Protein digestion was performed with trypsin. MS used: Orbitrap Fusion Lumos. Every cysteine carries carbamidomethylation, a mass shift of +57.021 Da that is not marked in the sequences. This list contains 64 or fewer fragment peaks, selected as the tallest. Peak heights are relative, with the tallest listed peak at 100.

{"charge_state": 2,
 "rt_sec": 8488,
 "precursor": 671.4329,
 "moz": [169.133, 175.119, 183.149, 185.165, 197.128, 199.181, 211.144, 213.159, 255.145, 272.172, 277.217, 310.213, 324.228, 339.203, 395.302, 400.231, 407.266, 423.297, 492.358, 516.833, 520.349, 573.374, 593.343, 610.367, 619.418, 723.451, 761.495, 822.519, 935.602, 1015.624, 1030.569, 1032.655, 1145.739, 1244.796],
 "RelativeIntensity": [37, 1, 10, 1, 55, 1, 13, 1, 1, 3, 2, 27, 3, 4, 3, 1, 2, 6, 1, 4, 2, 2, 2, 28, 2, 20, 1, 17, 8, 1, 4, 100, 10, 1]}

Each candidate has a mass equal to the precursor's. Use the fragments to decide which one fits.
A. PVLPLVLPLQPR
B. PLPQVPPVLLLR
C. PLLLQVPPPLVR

Option A. Matches (b and y ions) = 16 for A, 3 for B and 5 for C.

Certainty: near certain
Fragment matches:
- y9+, 1032.655
- b2+, 197.128
- a2+, 169.133
- y5+, 610.367
- b3+, 310.213
- y6+, 723.451
- y7+, 822.519
- internal LP, 211.144
- y10+, 1145.739
- internal LP-CO, 183.149
- y8+, 935.602
- internal VLPL, 423.297
- y9++, 516.833
- internal PLQ, 339.203
- y2+, 272.172
- internal LPL, 324.228
- b4+, 407.266
- y5-NH3+, 593.343
- y10++, 573.374
- b5+, 520.349
- b6+, 619.418
- y2-NH3+, 255.145
- y9-NH3+, 1015.624
- internal VL-CO, 185.165
- internal VL, 213.159
- a5+, 492.358
- y3+, 400.231
- y1+, 175.119